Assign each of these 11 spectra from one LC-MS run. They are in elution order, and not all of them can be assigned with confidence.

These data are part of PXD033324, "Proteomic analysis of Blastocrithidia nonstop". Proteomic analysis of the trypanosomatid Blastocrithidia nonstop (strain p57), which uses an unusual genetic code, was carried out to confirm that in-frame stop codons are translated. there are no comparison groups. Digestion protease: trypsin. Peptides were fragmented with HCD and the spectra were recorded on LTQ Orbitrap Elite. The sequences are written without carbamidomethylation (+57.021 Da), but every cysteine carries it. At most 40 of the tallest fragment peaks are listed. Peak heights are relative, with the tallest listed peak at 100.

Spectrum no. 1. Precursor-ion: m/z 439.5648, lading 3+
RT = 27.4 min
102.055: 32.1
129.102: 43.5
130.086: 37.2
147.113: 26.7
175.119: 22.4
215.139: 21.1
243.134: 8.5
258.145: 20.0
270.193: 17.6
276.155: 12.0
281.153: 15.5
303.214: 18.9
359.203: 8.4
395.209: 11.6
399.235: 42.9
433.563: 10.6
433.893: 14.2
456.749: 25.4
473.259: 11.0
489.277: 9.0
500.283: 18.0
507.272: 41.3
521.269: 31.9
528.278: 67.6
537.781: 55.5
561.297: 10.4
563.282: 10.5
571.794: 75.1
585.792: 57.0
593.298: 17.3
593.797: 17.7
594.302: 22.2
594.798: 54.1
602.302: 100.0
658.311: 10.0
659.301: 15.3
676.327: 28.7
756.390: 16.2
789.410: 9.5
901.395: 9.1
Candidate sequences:
1) RIEEIDREEK - 0.99
Explained intensity: 63%
Peak identities: 102.055 immonium E, 129.102 y(1)-H2O, 130.086 y(1)-NH3, 147.113 y(1), 215.139 internal IE-CO, 243.134 internal IE, 258.145 y(2)-H2O, 270.193 b(2), 276.155 y(2), 281.153 y(4)++, 395.209 y(6)++, 399.235 b(3), 433.563 prec-H2O+++, 433.893 prec-NH3+++, 456.749 b(7)++, 500.283 a(4), 521.269 b(8)++, 528.278 b(4), 561.297 y(4), 571.794 y(9)-H2O++, 585.792 b(9)++, 658.311 y(5)-H2O, 659.301 y(5)-NH3, 676.327 y(5), 756.390 b(6), 789.410 y(6)

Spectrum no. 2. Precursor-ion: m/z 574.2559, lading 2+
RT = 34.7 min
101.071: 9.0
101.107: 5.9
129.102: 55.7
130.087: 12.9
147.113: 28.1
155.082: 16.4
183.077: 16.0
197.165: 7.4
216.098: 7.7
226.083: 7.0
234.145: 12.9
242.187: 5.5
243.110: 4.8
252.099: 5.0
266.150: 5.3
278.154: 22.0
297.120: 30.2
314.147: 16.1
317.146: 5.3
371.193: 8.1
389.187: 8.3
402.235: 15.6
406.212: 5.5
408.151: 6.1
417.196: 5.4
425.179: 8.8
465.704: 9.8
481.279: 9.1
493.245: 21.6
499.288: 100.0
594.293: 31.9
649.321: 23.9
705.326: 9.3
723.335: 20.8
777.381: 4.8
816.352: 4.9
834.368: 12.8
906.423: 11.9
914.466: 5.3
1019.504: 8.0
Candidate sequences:
1) (pyro)-QANQETSQMK - 0.99
Explained intensity: 60%
Peak identities: 101.071 immonium Q, 101.107 immonium K, 129.102 y(1)-H2O, 130.087 y(1)-NH3, 147.113 y(1), 155.082 a(2), 183.077 b(2), 216.098 internal SQ, 243.110 internal NQ, 278.154 y(2), 297.120 b(3), 314.147 internal ANQ, 317.146 internal TSQ, 389.187 y(3)-NH3, 406.212 y(3), 408.151 b(4)-NH3, 417.196 y(7)-H2O++, 425.179 b(4), 493.245 y(4), 594.293 y(5), 705.326 y(6)-H2O, 723.335 y(6), 834.368 y(7)-NH3

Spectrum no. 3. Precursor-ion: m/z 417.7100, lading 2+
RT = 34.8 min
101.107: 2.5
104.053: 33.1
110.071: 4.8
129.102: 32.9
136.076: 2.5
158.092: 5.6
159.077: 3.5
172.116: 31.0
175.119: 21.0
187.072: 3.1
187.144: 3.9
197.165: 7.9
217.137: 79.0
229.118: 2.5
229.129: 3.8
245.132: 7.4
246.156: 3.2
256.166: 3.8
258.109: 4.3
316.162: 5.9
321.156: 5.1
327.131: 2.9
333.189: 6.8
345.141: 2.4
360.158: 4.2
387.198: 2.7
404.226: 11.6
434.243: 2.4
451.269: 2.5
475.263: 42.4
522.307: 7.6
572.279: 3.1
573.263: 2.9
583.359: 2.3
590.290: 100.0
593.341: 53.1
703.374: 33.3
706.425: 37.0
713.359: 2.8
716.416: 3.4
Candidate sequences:
1) MLDAASAR - 0.99
Explained intensity: 65%
Peak identities: 104.053 immonium M, 158.092 y(1)-NH3, 159.077 internal AS, 175.119 y(1), 187.072 internal DA, 217.137 a(2), 229.118 internal LD, 229.129 y(2)-NH3, 245.132 b(2), 246.156 y(2), 258.109 internal DAA, 316.162 y(3)-NH3, 333.189 y(3), 345.141 internal DAAS, 360.158 b(3), 387.198 y(4)-NH3, 404.226 y(4), 475.263 y(5), 572.279 y(6)-H2O, 573.263 y(6)-NH3, 590.290 y(6), 703.374 y(7)

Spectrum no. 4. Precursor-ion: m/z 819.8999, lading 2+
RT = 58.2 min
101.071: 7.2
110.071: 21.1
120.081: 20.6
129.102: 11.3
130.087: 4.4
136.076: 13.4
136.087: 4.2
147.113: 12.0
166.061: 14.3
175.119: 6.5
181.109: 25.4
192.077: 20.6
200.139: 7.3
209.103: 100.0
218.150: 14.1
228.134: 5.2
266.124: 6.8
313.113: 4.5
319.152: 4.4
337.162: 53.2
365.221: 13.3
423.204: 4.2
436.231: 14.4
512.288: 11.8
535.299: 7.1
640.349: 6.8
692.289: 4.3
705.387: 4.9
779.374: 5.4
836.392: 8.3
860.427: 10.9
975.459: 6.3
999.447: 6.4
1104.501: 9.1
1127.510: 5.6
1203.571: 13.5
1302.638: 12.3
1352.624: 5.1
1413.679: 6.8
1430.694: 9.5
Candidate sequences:
1) AHQVVEDGYQFFAK - 0.99
Explained intensity: 88%
Peak identities: 101.071 immonium Q, 110.071 immonium H, 120.081 immonium F, 129.102 y(1)-H2O, 130.087 y(1)-NH3, 136.076 immonium Y, 147.113 y(1), 181.109 a(2), 200.139 y(2)-H2O, 209.103 b(2), 218.150 y(2), 228.134 internal QV, 266.124 internal HQ, 319.152 b(3)-H2O, 337.162 b(3), 365.221 y(3), 423.204 internal QFF, 436.231 b(4), 512.288 y(4), 535.299 b(5), 640.349 y(5), 779.374 b(7), 836.392 b(8), 860.427 y(7), 975.459 y(8), 999.447 b(9), 1104.501 y(9), 1127.510 b(10), 1203.571 y(10), 1302.638 y(11), 1413.679 y(12)-NH3, 1430.694 y(12)

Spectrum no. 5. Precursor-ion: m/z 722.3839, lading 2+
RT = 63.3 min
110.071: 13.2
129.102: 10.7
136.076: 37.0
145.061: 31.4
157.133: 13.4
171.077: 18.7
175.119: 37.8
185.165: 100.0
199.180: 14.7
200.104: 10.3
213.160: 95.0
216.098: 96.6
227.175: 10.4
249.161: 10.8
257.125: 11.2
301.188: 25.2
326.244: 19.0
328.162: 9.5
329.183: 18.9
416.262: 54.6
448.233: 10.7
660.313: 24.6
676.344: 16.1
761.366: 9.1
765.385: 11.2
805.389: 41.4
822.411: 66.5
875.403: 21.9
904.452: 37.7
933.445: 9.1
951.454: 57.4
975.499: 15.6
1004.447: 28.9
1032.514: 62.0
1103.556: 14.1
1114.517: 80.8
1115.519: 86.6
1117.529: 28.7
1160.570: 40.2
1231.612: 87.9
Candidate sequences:
1) LVAGAGAVEMELQR - 0.99
Explained intensity: 45%
Peak identities: 175.119 y(1), 185.165 a(2), 200.104 internal AGA, 213.160 b(2), 257.125 internal AGAG, 416.262 y(3), 676.344 y(5), 805.389 y(6), 904.452 y(7), 975.499 y(8), 1032.514 y(9), 1103.556 y(10), 1160.570 y(11), 1231.612 y(12)

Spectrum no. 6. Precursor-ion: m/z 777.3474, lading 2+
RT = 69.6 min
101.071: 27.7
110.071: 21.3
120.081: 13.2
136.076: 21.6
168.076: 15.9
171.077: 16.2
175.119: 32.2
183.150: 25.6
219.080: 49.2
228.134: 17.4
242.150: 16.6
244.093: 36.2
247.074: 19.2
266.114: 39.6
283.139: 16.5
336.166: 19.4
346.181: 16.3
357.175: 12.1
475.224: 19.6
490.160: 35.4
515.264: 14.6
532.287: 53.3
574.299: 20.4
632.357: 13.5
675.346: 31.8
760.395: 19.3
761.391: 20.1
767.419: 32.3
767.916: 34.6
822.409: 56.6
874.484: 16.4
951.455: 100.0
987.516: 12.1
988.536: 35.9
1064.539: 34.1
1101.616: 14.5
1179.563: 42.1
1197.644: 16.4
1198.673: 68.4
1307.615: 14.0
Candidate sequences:
1) DMQDIEFTVQDGR - 0.50
2) DMQDLEFTVQDGR - 0.50
The I/L forms fit the peaks equally well.
Peak identities under the best match: 101.071 immonium Q, 120.081 immonium F, 175.119 y(1), 219.080 a(2), 228.134 internal VQ, 244.093 internal QD, 247.074 b(2), 357.175 internal QDI, 475.224 y(4), 490.160 b(4), 574.299 y(5), 675.346 y(6), 822.409 y(7), 951.455 y(8), 1064.539 y(9), 1179.563 y(10), 1307.615 y(11)

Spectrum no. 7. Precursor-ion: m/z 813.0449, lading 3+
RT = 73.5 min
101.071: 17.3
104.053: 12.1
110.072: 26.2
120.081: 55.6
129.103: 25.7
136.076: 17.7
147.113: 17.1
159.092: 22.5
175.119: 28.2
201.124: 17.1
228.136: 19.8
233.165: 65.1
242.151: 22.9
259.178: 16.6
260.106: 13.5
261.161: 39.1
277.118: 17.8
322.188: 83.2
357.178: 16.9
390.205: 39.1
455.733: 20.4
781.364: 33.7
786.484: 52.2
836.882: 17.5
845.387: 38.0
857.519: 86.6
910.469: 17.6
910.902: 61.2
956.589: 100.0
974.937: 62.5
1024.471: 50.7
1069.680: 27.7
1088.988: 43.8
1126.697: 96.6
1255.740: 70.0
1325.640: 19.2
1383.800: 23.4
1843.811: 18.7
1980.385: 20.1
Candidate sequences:
1) LFEVQM(ox)QFAGSASDYRGPDFR - 0.70
2) LFEVQMQFAGSASDYRGP(ox)DFR - 0.20
The doubt is over which residue is modified.
Peak identities under the best match: 101.071 immonium Q, 104.053 immonium M, 120.081 immonium F, 136.076 immonium Y, 175.119 y(1), 228.136 internal VQ, 233.165 a(2), 261.161 b(2), 277.118 internal FE, 322.188 y(2), 357.178 internal EVQ, 390.205 b(3), 455.733 y(7)++, 910.469 y(7), 910.902 y(16)++, 974.937 y(17)++, 1024.471 y(18)++, 1088.988 y(19)++, 1325.640 b(12)

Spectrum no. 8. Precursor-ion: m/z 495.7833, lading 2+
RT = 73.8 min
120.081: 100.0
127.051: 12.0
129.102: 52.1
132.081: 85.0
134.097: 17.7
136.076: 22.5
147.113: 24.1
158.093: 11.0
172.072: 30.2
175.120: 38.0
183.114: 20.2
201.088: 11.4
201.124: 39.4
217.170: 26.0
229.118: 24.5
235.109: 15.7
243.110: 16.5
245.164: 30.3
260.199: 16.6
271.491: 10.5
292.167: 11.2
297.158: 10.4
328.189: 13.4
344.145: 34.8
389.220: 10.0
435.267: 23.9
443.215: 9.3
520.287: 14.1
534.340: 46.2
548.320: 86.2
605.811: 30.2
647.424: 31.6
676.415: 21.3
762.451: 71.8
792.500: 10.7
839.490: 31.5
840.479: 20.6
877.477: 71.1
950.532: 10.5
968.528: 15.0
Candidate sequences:
1) LDDIVLFR - 0.99
Explained intensity: 44%
Peak identities: 120.081 immonium F, 158.093 y(1)-NH3, 175.120 y(1), 201.124 a(2), 229.118 b(2), 328.189 internal DIV, 344.145 b(3), 435.267 y(3), 443.215 internal DDIV, 534.340 y(4), 647.424 y(5), 762.451 y(6), 877.477 y(7)

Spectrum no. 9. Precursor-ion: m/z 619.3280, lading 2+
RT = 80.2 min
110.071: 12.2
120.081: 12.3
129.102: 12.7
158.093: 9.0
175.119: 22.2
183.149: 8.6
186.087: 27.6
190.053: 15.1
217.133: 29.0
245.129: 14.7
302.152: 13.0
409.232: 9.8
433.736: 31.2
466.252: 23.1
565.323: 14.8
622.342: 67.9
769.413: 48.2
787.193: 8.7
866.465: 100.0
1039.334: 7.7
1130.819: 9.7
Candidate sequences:
1) (pyro)-QFIPFGVGPHR - 0.99
Explained intensity: 82%
Peak identities: 110.071 immonium H, 120.081 immonium F, 158.093 y(1)-NH3, 175.119 y(1), 217.133 internal PF-CO, 245.129 internal PF, 302.152 internal PFG, 409.232 y(3), 433.736 y(8)++, 466.252 y(4), 565.323 y(5), 622.342 y(6), 769.413 y(7), 866.465 y(8)

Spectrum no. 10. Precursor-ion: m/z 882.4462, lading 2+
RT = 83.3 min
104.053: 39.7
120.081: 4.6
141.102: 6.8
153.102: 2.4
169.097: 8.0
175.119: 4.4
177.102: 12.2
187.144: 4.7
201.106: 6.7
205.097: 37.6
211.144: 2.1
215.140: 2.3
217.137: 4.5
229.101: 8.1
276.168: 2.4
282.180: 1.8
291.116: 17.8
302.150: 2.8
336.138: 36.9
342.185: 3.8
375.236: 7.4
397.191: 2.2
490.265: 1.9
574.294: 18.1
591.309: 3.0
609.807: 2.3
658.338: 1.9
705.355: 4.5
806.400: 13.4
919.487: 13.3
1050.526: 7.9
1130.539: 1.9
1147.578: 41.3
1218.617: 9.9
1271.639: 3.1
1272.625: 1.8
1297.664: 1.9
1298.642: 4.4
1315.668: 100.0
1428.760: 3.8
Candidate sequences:
1) GFMLPAPMLTNTDVTR - 0.99
Explained intensity: 92%
Peak identities: 104.053 immonium M, 120.081 immonium F, 141.102 internal PA-CO, 169.097 internal PA, 175.119 y(1), 177.102 a(2), 187.144 internal LT-CO, 201.106 internal PM-CO, 205.097 b(2), 211.144 internal LP, 215.140 internal LT, 229.101 internal PM, 276.168 y(2), 282.180 internal LPA, 336.138 b(3), 342.185 internal MLP, 375.236 y(3), 397.191 internal PAPM, 490.265 y(4), 574.294 y(10)++, 591.309 y(5), 609.807 y(11)++, 658.338 y(12)++, 705.355 y(6), 806.400 y(7), 919.487 y(8), 1050.526 y(9), 1147.578 y(10), 1218.617 y(11), 1297.664 y(12)-H2O, 1298.642 y(12)-NH3, 1315.668 y(12), 1428.760 y(13)

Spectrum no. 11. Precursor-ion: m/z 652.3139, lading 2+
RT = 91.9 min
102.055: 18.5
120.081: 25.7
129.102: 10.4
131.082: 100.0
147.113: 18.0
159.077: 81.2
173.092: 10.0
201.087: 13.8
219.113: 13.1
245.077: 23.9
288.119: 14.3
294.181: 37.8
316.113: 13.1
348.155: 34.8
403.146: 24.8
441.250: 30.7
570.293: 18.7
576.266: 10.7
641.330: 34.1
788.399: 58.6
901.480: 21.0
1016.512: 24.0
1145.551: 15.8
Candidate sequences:
1) SAEDIFAEFFK - 0.99
Explained intensity: 98%
Peak identities: 102.055 immonium E, 120.081 immonium F, 129.102 y(1)-H2O, 131.082 a(2), 147.113 y(1), 159.077 b(2), 173.092 internal AE-CO, 201.087 internal AE, 219.113 internal FA, 245.077 internal ED, 288.119 b(3), 294.181 y(2), 316.113 internal AED, 348.155 internal FAE, 403.146 b(4), 441.250 y(3), 570.293 y(4), 641.330 y(5), 788.399 y(6), 901.480 y(7), 1016.512 y(8), 1145.551 y(9)